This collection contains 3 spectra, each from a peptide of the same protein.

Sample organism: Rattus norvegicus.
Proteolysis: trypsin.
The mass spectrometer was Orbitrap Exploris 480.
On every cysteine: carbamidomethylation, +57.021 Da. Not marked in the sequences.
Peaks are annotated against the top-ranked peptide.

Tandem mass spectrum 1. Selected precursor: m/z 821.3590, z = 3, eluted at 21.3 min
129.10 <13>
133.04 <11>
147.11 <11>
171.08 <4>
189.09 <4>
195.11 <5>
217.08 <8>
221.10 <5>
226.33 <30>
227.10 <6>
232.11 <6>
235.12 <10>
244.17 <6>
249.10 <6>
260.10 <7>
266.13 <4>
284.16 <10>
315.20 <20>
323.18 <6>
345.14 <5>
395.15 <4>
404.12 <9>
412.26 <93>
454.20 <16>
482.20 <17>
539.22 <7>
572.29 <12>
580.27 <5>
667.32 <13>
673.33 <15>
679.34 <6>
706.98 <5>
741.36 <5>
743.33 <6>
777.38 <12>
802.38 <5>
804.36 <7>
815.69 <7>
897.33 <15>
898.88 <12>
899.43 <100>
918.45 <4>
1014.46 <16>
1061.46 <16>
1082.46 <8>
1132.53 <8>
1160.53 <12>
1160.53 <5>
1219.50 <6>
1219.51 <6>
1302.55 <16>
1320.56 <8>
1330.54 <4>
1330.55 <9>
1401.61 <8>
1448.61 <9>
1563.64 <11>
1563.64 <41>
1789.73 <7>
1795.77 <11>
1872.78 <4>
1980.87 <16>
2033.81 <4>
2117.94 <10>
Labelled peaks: 129.10 -> y1-H2O, 133.04 -> imm(C(cam)), 147.11 -> y1, 189.09 -> a2, 195.11 -> int(PP), 217.08 -> b2, 227.10 -> int(PE), 232.11 -> int(CV-CO), 235.12 -> int(PH), 260.10 -> int(CV), 266.13 -> int(QH), 315.20 -> y3, 323.18 -> int(HGK), 345.14 -> b3, 395.15 -> int(PHC), 404.12 -> int(CQD), 412.26 -> y4, 454.20 -> a4, 482.20 -> b4, 539.22 -> b5, 572.29 -> y5, 667.32 -> b6, 673.33 -> y6, 802.38 -> y7, 815.69 -> precursor-NH3 3+, 899.43 -> y8, 1014.46 -> y9, 1061.46 -> b9, 1132.53 -> a10, 1160.53 -> b10, 1302.55 -> y11, 1320.56 -> b11, 1401.61 -> y12, 1448.61 -> b12, 1563.64 -> b13, 1789.73 -> b15, 1795.77 -> y15, 1872.78 -> b16-H2O, 1980.87 -> y17, 2117.94 -> y18
Top hit: TDQHGKPHCVCQDPETCPPAK (prob. 0.99)

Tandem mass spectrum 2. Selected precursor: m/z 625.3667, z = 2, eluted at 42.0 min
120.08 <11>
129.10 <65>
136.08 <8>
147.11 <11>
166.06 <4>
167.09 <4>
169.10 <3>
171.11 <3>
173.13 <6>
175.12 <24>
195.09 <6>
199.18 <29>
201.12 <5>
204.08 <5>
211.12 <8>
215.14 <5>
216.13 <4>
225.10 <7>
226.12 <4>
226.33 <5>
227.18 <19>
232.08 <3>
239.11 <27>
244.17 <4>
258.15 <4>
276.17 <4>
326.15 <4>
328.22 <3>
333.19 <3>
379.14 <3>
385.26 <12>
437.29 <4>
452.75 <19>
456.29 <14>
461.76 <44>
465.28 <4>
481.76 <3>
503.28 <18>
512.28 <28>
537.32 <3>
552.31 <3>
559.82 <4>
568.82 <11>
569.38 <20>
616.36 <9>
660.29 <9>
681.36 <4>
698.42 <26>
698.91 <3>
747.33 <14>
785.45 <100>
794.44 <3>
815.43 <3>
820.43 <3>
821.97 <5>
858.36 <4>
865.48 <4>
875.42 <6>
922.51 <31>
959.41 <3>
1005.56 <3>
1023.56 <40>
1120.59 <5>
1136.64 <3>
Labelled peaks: 169.10 -> int(AP), 175.12 -> y1, 199.18 -> a2, 211.12 -> int(TH-CO), 215.14 -> int(LT), 225.10 -> int(HS), 227.18 -> b2, 239.11 -> int(TH), 326.15 -> int(THS), 328.22 -> b3, 385.26 -> y3, 437.29 -> a4, 452.75 -> y8-H2O 2+, 456.29 -> y4, 461.76 -> y8 2+, 465.28 -> b4, 503.28 -> y9-H2O 2+, 512.28 -> y9 2+, 552.31 -> b5, 559.82 -> y10-H2O 2+, 568.82 -> y10 2+, 569.38 -> y5, 616.36 -> precursor-H2O 2+, 681.36 -> b6, 698.42 -> y6, 785.45 -> y7, 794.44 -> b7, 865.48 -> b8, 922.51 -> y8, 1023.56 -> y9, 1136.64 -> y10
Top hit: ILTHSELAPLR (prob. 0.99)

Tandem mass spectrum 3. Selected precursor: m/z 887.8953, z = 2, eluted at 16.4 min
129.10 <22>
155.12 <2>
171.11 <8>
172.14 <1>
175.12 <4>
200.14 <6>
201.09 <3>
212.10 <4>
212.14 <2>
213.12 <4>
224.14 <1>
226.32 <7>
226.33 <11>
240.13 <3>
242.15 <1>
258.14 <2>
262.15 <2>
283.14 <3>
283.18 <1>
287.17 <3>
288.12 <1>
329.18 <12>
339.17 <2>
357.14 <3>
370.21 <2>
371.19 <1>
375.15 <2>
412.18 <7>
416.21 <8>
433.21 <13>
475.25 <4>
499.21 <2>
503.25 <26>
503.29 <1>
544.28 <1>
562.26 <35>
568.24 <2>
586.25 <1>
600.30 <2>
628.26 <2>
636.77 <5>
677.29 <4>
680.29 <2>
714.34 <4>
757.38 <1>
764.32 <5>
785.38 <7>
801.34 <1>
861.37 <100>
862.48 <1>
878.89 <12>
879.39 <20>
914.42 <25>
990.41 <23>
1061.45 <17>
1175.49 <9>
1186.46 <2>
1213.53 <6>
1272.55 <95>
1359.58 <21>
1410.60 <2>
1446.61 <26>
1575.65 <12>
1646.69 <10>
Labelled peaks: 172.14 -> a2, 175.12 -> y1, 200.14 -> b2, 201.09 -> int(AE), 212.10 -> int(PN), 262.15 -> y2, 283.14 -> int(PNA), 288.12 -> int(AES), 329.18 -> b3, 375.15 -> int(AESS), 412.18 -> int(PNAE), 416.21 -> b4, 433.21 -> y4, 475.25 -> a5, 503.25 -> b5, 562.26 -> y5, 600.30 -> b6, 628.26 -> y12-NH3 2+, 636.77 -> y12 2+, 677.29 -> y6, 680.29 -> y13 2+, 714.34 -> b7, 757.38 -> a8, 764.32 -> y7, 785.38 -> b8, 861.37 -> y8, 878.89 -> precursor-H2O 2+, 879.39 -> precursor-NH3 2+, 914.42 -> b9, 990.41 -> y9, 1061.45 -> y10, 1175.49 -> y11, 1213.53 -> b12, 1272.55 -> y12, 1359.58 -> y13, 1446.61 -> y14, 1575.65 -> y15, 1646.69 -> y16
Top hit: KAESSPNAEPSDEGNSR (prob. 0.99)

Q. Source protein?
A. SPARC-like protein 1 (Sparcl1, P24054).

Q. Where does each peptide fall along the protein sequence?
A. KAESSPNAEPSDEGNSR (380-396), TDQHGKPHCVCQDPETCPPAK (416-436), ILTHSELAPLR (577-587).

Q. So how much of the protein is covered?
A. 8%, that is 49 of 634 residues.